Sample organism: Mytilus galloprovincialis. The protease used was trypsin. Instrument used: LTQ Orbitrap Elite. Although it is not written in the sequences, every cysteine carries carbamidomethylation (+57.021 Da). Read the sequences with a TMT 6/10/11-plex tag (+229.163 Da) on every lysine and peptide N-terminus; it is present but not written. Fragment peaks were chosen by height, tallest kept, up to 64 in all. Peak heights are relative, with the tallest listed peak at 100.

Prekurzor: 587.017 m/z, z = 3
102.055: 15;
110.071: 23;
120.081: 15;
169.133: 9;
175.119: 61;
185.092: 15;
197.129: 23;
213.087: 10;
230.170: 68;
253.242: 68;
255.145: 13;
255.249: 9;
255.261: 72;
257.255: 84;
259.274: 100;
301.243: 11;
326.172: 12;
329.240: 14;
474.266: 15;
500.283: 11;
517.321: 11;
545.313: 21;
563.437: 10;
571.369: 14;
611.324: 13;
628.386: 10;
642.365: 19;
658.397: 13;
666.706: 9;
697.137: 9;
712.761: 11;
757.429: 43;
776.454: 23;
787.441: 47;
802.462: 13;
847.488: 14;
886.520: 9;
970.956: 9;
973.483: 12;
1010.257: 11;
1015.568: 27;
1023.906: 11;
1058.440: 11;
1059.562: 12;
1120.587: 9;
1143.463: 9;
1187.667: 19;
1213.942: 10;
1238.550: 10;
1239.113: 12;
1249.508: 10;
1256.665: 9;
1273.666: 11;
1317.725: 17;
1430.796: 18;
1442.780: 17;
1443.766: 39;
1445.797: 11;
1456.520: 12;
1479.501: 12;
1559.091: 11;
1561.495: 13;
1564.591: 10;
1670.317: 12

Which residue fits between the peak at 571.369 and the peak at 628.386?
A difference of 57.017 is observed; it matches glycine (G), residue mass 57.021.

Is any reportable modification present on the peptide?
Modifications to report: none.

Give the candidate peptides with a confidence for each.
VLEGEVEKLER (confidence 99%)

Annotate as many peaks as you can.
{"175.12": "y1 +R", "1317.73": "y9", "1430.80": "y10 +L", "329.24": "b1 +V", "571.37": "b3 +LE", "628.39": "b4 +G", "757.43": "b5 +E", "886.52": "y5-NH3", "301.24": "a1", "102.06": "immonium E", "230.17": "whole tag"}

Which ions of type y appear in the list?
y1, y9 and y10.